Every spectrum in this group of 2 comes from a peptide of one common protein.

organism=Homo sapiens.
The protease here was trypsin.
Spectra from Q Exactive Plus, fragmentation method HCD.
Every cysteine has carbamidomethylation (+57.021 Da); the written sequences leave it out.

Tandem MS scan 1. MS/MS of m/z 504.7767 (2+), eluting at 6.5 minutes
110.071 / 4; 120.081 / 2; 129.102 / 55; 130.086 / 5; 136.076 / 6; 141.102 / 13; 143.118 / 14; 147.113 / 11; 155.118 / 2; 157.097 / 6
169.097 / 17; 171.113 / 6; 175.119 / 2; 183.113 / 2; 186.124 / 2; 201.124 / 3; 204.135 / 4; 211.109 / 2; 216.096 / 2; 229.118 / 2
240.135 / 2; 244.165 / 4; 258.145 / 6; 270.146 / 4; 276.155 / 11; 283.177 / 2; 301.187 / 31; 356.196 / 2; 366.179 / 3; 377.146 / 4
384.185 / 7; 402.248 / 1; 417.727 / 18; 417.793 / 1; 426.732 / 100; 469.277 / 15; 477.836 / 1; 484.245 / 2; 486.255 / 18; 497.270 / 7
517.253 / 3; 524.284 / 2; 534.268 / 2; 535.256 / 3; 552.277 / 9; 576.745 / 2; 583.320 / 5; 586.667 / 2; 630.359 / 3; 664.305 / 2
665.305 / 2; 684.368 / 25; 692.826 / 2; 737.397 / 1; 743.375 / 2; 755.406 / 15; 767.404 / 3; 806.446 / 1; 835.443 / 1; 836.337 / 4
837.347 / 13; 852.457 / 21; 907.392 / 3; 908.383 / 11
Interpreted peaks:
- 147.11: y1 +K
- 204.14: y2 +G
- 301.19: y3 +P
- 469.28: y5 +PA
- 583.32: y6 +N
- 684.37: y7 +T
- 755.41: y8 +A
- 852.46: y9 +P
- 426.73: y9^2+
- 157.10: b2 +GV
- 130.09: y1-NH3
- 186.12: y2-H2O
- 283.18: y3-H2O
- 737.40: y8-H2O
- 417.73: y9-H2O^2+
- 129.10: a2
- 141.10: internal PA-CO
- 169.10: internal PA
- 216.10: internal TN
- 270.15: internal PAT
- 384.19: internal PATN
- 552.28: internal PATNPA
Suggested sequence: GVPATNPAPGK
Conf.: confident

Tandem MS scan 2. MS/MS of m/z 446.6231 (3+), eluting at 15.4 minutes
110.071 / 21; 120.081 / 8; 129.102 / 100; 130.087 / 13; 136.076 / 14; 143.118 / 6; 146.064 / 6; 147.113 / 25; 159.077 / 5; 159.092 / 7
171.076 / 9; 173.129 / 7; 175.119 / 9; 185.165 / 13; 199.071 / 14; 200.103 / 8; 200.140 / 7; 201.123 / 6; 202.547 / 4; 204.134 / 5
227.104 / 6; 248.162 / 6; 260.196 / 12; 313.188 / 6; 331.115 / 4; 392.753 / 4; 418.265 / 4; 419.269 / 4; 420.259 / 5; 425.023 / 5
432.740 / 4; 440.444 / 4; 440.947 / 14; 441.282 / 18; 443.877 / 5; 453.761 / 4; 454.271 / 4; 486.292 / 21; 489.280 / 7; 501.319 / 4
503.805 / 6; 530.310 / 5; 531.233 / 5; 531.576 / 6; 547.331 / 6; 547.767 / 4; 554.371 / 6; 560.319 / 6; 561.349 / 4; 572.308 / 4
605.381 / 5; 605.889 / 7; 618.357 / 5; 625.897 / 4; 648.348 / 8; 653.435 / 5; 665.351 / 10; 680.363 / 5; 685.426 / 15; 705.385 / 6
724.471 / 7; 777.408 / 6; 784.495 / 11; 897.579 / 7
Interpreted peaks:
- 147.11: y1 +K
- 260.20: y2 +L
- 486.29: y4 +PE
- 685.43: y6 +AK
- 784.50: y7 +V
- 392.75: y7^2+
- 897.58: y8 +L
- 605.38: y11^2+ +AQI
- 200.14: b2 +KA
- 441.28: b4 +QI
- 554.37: b5 +L
- 653.44: b6 +V
- 724.47: b7 +A
- 129.10: y1-H2O
- 130.09: y1-NH3
- 561.35: y10-NH3^2+
- 440.95: precursor-NH3^3+
- 313.19: internal AQI
Suggested sequence: KAQILVAKPELK
Conf.: confident

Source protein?
Chromobox protein homolog 2 (CBX2, Q14781).

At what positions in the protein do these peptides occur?
KAQILVAKPELK (146-157), GVPATNPAPGK (380-390).

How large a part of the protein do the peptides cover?
Sequence coverage is 4% (23 of 532 residues).